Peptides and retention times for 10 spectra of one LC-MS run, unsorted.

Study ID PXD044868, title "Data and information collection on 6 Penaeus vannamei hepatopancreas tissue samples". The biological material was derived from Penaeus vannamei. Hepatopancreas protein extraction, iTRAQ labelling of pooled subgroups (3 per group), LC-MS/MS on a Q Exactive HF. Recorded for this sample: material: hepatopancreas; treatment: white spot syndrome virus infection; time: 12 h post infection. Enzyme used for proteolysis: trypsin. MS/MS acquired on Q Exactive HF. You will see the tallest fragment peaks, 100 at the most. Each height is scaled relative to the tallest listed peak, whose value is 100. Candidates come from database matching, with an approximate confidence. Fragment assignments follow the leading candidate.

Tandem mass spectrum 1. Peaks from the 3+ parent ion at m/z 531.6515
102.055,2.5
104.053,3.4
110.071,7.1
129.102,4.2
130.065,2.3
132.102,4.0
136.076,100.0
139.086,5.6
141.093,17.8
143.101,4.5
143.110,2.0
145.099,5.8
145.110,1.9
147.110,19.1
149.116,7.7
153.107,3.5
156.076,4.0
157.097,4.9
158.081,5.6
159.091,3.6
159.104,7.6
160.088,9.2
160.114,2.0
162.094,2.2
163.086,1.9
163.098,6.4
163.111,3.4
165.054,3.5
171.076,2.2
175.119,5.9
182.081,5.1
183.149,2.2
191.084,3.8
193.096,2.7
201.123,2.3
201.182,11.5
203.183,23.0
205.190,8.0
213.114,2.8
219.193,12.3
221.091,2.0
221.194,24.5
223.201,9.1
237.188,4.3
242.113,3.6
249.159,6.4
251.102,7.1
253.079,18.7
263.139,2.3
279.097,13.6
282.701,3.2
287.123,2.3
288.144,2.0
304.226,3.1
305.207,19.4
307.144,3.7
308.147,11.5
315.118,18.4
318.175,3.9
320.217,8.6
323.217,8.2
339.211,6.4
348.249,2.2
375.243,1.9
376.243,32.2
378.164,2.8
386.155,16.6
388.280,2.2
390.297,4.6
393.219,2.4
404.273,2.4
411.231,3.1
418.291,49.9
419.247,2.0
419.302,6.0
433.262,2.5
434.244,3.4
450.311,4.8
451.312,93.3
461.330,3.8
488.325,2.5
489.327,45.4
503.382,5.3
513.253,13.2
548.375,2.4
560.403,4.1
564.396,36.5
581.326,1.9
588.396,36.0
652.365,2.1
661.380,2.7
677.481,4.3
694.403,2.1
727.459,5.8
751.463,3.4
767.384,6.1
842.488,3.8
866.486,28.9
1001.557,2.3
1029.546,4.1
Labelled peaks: imm Y (136.076); YD-CO internal (251.102); YD internal (279.097); y2^2 (282.701); a1 (348.249); b1 (376.243); VYD internal (378.164); y1 (451.312); a2 (461.330); b2 (489.327); a3 (560.403); y2 (564.396); b3 (588.396); y3 (727.459); b4 (751.463); y4 (842.488); b5 (866.486); a6 (1001.557); b6 (1029.546)
Hits:
- [iTRAQ8plex]-ALVYDYIK[iTRAQ8plex] [99%]
RT (min): 45.0

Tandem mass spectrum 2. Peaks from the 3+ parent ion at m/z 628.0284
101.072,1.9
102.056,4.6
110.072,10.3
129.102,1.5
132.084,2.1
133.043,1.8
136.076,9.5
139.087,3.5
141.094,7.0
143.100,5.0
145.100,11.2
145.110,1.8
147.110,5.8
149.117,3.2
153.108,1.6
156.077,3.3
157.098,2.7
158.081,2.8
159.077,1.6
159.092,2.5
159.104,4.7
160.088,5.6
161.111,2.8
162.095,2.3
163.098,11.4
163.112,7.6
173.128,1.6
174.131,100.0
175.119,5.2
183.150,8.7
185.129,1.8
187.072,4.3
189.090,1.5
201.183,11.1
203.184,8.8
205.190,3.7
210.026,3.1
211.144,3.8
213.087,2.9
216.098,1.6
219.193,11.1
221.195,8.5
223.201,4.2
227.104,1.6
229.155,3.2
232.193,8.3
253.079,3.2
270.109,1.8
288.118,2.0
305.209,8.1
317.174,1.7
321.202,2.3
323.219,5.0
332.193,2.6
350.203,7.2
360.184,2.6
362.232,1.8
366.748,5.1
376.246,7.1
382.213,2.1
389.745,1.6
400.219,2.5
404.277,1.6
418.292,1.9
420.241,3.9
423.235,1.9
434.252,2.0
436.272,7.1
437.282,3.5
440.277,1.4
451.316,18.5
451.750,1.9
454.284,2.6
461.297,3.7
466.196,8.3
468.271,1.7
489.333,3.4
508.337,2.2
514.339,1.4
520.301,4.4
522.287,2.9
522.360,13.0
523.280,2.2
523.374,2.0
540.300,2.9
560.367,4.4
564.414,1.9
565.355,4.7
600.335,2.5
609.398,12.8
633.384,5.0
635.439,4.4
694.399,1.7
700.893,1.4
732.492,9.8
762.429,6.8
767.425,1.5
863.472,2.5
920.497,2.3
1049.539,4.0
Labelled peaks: imm E (102.056); intact tag (305.209); y4^2 (366.748); b1 (376.246); y1 (451.316); b3 (520.301); y2 (522.360); b4 (633.384); y3 (635.439); y4 (732.492); b5 (762.429); b6 (863.472); b7 (920.497); b8 (1049.539)
Hits:
- [iTRAQ8plex]-ASGLETGETPIAK[iTRAQ8plex] [99%]
RT (min): 32.0

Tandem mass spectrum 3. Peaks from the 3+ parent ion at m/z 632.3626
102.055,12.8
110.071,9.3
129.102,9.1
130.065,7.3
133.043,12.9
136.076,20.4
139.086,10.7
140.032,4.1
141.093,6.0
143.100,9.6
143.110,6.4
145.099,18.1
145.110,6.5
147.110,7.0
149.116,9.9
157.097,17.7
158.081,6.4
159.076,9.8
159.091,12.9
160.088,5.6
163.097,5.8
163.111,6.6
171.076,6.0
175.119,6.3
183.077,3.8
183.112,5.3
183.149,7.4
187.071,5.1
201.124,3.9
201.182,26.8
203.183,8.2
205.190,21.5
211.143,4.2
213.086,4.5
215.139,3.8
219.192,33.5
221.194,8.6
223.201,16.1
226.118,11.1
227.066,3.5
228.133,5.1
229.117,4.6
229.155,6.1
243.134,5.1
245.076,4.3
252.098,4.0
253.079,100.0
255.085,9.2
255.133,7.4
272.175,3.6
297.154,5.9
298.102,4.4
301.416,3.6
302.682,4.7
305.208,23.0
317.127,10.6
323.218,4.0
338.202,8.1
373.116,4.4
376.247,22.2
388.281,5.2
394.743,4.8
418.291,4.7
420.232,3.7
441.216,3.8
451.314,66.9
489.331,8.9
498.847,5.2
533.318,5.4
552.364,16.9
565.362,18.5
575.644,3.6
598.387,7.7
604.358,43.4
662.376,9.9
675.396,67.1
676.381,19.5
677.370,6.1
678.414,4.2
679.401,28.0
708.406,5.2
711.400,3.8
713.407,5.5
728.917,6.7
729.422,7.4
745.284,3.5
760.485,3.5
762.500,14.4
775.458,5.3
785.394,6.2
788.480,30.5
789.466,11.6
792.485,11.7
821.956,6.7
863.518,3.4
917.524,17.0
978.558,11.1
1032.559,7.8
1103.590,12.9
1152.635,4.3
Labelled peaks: imm E (102.055); b1 (376.247); y1 (451.314); b2 (489.331); y2 (565.362); b3 (604.358); y3-NH3 (662.376); b4 (675.396); y3 (679.401); a5 (760.485); y4-NH3 (775.458); b5 (788.480); y4 (792.485); y5 (863.518); b6 (917.524); y6 (978.558); b7 (1032.559); b8 (1103.590)
Hits:
- [iTRAQ8plex]-ALDALEN[Deamidated]ALNNK[iTRAQ8plex] [99%]
RT (min): 43.9

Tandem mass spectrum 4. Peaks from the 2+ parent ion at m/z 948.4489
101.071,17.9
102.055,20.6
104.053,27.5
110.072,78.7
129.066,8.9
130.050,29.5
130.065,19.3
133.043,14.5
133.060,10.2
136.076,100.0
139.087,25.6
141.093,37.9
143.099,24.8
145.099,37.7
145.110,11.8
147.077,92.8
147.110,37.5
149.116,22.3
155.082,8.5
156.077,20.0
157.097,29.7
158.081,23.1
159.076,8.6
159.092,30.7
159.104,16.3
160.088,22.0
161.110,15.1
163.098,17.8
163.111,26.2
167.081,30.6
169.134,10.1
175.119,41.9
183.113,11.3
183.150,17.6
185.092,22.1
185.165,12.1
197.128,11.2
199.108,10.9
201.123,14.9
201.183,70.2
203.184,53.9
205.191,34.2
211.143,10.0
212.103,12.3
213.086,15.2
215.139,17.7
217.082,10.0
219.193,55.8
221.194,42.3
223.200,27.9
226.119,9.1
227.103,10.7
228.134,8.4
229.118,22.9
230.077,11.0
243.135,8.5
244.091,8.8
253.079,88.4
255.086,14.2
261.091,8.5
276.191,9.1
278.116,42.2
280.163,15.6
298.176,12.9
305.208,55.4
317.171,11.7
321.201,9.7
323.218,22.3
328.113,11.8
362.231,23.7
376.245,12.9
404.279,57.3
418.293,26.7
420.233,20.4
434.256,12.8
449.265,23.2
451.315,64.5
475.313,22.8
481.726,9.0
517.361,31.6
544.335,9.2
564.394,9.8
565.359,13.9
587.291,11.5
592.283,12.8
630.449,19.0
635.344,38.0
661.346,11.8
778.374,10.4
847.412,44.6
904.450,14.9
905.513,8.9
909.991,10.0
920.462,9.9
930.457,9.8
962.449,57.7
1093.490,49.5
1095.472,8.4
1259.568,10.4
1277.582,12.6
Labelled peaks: imm Q (101.071); imm E (102.055); imm M (104.053); y1-H2O (129.066); y1-NH3 (130.050); imm C(cam) (133.043); y1 (147.077); y2-NH3 (261.091); y2 (278.116); intact tag (305.208); b1 (362.231); b2 (475.313); b3 (635.344); b5 (847.412); b6 (962.449); b7 (1093.490); b9-H2O (1259.568); b9 (1277.582)
Hits:
- [iTRAQ8plex]-GLC[Carbamidomethyl]PDDMPSLVEMQ [99%]
RT (min): 52.1

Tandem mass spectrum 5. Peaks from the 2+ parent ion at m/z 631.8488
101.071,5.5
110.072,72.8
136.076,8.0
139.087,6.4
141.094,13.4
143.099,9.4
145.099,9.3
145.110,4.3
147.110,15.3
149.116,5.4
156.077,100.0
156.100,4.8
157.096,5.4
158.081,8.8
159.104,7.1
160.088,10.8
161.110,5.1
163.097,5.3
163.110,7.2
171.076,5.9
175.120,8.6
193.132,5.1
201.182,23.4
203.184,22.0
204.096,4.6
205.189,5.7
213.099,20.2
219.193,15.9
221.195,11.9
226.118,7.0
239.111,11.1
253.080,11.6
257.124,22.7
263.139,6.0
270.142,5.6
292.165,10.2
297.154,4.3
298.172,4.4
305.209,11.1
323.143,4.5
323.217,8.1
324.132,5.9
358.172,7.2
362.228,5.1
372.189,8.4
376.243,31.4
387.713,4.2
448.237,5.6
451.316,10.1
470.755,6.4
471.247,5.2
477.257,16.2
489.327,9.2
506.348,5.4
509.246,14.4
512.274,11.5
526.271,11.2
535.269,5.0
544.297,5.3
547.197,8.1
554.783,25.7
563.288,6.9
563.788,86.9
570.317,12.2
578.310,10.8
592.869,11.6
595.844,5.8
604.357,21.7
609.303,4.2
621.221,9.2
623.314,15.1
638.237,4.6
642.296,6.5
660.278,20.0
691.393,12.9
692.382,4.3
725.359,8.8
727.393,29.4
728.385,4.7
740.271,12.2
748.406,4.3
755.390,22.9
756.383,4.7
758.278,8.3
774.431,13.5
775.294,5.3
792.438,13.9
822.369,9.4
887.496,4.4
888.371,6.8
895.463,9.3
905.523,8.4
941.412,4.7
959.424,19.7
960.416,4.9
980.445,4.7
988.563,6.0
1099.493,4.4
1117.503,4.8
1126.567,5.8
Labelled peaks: imm H (110.072); y1 (156.077); y2-H2O (239.111); y2 (257.124); y3 (358.172); b1 (362.228); y4 (471.247); b2 (477.257); b3 (578.310); b4 (691.393); b5-H2O (774.431); b5 (792.438); b6 (905.523); b7-H2O (988.563)
Hits:
- [iTRAQ8plex]-GDTLTLTTH [99%]
RT (min): 30.1

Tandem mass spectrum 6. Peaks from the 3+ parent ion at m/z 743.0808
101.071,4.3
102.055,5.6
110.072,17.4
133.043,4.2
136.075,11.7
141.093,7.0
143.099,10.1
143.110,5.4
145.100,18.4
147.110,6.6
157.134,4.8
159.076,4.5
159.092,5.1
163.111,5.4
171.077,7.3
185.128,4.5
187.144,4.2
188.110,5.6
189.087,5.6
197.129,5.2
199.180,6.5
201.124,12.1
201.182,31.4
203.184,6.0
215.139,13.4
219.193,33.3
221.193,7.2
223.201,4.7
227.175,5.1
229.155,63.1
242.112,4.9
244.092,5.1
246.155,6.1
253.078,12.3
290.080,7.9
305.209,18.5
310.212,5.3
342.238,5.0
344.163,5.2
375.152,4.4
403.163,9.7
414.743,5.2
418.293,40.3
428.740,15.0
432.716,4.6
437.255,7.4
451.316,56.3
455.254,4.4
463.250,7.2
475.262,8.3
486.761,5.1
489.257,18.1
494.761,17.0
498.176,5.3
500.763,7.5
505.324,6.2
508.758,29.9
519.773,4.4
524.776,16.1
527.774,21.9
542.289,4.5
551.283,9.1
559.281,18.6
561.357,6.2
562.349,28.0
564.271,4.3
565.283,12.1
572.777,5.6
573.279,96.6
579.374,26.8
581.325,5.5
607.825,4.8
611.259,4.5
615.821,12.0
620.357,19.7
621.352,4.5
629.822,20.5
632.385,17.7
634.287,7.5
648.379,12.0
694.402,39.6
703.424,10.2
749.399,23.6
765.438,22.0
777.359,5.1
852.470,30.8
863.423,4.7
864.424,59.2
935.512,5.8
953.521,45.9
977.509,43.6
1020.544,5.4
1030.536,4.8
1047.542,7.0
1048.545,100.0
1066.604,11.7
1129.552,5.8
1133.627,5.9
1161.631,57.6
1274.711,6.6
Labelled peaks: imm Q (101.071); imm E (102.055); LA-CO internal (157.134); SA internal (159.076); TS-H2O internal (171.077); LA internal (185.128); IT-CO internal (187.144); TS internal (189.087); IT-H2O internal (197.129); LI-CO internal (199.180); IT internal (215.139); LI internal (227.175); DQ internal (244.092); TSAD internal (375.152); b1 (418.293); y1 (451.316); b2 (505.324); y2-NH3 (562.349); y2 (579.374); b3 (620.357); y3 (694.402); b4 (749.399); y4 (765.438); y5 (852.470); b5 (864.424); y6-H2O (935.512); y6 (953.521); b6 (977.509); a7 (1020.544); b7-H2O (1030.536); b7 (1048.545); y7 (1066.604); a8 (1133.627); b8 (1161.631); b9 (1274.711)
Hits:
- [iTRAQ8plex]-LSDEN[Deamidated]LALITSADQK[iTRAQ8plex] [99%]
RT (min): 47.4

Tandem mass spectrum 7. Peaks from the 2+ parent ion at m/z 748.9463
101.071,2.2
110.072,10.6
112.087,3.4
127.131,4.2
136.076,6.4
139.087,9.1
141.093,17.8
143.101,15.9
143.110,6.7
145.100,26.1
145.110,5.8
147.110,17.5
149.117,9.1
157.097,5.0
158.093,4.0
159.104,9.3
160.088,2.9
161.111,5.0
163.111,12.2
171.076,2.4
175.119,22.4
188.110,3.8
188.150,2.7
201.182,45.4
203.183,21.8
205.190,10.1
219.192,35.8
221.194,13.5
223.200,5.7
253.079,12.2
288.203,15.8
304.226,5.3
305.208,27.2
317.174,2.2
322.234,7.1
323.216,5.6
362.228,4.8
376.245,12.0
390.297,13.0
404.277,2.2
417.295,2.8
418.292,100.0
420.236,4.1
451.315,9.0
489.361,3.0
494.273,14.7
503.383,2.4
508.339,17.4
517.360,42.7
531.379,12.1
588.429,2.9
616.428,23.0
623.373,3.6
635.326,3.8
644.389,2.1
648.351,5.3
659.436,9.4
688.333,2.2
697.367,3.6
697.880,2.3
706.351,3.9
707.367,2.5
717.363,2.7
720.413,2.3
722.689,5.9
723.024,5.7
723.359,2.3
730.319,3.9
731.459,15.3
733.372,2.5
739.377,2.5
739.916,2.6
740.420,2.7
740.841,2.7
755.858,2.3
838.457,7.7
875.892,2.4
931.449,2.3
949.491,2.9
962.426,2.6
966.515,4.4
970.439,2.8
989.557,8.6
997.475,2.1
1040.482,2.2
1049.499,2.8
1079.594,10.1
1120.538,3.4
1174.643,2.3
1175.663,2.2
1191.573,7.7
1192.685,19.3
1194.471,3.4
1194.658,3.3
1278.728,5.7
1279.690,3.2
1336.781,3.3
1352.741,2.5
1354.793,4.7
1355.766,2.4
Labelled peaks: imm Q (101.071); a1 (390.297); b1 (418.292); y1 (451.315); a2 (503.383); y2 (508.339); b2 (531.379); y3 (623.373); b3 (659.436); y5 (838.457); y6-NH3 (949.491); y6 (966.515); b6 (989.557); y7 (1079.594)
Hits:
- [iTRAQ8plex]-LLQSQDGK[iTRAQ8plex] [98%]
RT (min): 29.6

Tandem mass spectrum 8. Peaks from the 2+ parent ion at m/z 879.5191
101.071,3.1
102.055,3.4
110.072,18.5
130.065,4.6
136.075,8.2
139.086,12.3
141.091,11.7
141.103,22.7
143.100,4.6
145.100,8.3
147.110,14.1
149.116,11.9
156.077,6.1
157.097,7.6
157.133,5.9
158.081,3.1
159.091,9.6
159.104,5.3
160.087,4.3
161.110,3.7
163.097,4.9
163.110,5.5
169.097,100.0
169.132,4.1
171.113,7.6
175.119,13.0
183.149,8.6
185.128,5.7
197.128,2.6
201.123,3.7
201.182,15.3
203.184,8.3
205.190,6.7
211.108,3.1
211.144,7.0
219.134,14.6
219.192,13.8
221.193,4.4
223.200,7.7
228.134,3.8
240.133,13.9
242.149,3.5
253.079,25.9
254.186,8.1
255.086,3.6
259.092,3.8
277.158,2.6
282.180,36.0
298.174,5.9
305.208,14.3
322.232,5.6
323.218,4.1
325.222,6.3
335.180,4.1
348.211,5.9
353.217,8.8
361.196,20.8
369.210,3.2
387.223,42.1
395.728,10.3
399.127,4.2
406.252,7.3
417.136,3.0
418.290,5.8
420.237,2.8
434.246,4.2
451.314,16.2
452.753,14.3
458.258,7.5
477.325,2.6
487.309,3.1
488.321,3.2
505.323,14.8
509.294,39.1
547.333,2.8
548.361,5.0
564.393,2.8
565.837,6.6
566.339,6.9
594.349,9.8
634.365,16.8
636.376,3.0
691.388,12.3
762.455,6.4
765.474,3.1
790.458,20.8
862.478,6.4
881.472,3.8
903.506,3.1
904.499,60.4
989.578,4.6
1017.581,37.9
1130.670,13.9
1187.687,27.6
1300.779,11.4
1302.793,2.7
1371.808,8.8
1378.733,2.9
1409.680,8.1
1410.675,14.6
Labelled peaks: imm E (102.055); y2-H2O (201.123); y2 (219.134); APA internal (240.133); GLA internal (242.149); LAP internal (282.180); LAPA internal (353.217); y4-H2O (369.210); y4 (387.223); b1 (406.252); y5 (458.258); a2 (477.325); b2-H2O (487.309); b2 (505.323); b3 (634.365); b4 (691.388); b5 (790.458); b6 (904.499); b7 (1017.581); b8 (1130.670); b9 (1187.687); b10 (1300.779); b11 (1371.808)
Hits:
- [iTRAQ8plex]-TVEGVNIIGLAPAIS [99%]
RT (min): 54.9

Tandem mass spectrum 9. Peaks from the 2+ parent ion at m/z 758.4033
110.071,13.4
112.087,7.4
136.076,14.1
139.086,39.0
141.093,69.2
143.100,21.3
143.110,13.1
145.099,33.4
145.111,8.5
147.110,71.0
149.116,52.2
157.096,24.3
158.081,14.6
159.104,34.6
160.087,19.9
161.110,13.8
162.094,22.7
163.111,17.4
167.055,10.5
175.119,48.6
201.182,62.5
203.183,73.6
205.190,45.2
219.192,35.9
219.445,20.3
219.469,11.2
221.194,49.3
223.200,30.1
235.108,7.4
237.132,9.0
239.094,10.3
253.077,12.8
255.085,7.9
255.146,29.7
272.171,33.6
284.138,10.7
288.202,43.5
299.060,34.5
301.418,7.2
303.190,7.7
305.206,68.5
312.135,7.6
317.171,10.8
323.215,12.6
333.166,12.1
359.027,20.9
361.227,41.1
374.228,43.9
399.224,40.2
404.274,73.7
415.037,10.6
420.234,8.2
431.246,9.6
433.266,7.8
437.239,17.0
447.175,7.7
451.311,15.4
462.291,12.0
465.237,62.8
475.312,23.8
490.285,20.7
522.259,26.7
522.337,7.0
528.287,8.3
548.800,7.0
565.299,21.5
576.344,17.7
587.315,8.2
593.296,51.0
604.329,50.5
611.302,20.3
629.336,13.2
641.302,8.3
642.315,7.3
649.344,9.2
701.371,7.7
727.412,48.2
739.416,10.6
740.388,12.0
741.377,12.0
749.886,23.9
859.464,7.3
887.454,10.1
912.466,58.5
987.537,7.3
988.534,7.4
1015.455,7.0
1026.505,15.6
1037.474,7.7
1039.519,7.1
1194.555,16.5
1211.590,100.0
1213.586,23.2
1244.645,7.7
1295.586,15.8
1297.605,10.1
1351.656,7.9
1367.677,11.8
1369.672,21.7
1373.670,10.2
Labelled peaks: imm R-NH3 (112.087); y1 (175.119); y2-NH3 (255.146); y2 (272.171); a2 (462.291); b2 (490.285); y4 (528.287); a3 (576.344); b3-NH3 (587.315); b3 (604.329); y5 (629.336); parent-NH3^2 (749.886); b5 (887.454); y7 (912.466); b6 (988.534); y8 (1026.505); b8 (1244.645)
Hits:
- [iTRAQ8plex]-GQNPWTQQPR [98%]
RT (min): 27.7

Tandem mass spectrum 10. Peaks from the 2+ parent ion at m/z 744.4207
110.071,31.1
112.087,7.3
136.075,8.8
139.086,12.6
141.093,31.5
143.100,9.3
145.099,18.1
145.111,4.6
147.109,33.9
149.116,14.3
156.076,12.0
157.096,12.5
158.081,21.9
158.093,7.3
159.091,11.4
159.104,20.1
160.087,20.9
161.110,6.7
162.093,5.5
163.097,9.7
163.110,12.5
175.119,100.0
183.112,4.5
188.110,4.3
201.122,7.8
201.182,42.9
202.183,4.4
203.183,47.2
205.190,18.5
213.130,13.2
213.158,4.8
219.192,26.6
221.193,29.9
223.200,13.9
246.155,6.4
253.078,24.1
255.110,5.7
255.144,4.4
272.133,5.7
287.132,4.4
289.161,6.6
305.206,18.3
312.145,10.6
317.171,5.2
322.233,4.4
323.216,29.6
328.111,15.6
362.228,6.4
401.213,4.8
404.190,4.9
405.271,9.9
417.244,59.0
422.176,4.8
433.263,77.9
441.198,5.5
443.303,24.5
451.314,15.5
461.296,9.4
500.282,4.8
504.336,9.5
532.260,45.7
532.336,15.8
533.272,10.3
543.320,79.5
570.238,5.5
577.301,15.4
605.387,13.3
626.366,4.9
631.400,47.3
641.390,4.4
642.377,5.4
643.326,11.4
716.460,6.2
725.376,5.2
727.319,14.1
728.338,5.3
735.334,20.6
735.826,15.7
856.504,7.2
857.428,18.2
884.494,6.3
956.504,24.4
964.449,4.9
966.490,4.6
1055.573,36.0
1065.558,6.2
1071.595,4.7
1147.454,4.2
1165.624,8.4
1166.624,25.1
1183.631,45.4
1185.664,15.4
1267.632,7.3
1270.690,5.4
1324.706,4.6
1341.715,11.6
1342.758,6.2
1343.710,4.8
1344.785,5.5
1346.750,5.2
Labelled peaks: imm R-NH3 (112.087); y1-NH3 (158.093); y1 (175.119); y2-NH3 (287.132); PDD internal (328.111); a1 (405.271); y3 (417.244); b1 (433.263); IPDD internal (441.198); a2 (504.336); b2 (532.336); PDDLE internal (570.238); b3 (631.400); y6-NH3 (727.319); y7 (857.428); y8 (956.504); y9 (1055.573); b7 (1071.595)
Hits:
- [iTRAQ8plex]-QVVIPDDLER [98%]
RT (min): 38.6